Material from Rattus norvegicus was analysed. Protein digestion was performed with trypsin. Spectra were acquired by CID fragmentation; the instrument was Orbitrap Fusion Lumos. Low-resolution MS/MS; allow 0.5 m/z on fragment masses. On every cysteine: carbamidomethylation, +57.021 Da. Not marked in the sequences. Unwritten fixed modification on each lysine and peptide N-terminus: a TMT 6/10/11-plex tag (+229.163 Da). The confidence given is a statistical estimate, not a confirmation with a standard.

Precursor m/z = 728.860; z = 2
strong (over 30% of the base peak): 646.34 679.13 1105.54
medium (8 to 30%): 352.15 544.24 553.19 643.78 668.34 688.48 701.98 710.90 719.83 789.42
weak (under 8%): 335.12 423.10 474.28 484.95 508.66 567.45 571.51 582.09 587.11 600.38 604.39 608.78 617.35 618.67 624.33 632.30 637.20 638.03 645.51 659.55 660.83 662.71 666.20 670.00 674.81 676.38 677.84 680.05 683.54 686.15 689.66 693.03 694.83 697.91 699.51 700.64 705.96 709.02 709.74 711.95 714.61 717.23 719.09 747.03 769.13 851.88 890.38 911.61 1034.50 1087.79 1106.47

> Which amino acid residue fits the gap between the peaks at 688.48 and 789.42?
The match is threonine (T): gap 100.94, residue mass 101.05.

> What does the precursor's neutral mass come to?
In daltons, 1455.705, from (m/z − 1.00728) × 2.

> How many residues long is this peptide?
Peptide length = 11 residues.

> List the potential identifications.
SEEITTGSAWF
Estimated probability: 99%
Could also be: n/a

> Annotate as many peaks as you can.
ion	m/z
b_9	1105.54
y_2	352.15
precursor-H2O++	719.83
b_4	688.48
b_5	789.42
y_6	668.34
b_8	1034.50
b_6	890.38
b_9 isotope	1106.47
y_3	423.10
b_4 isotope	689.66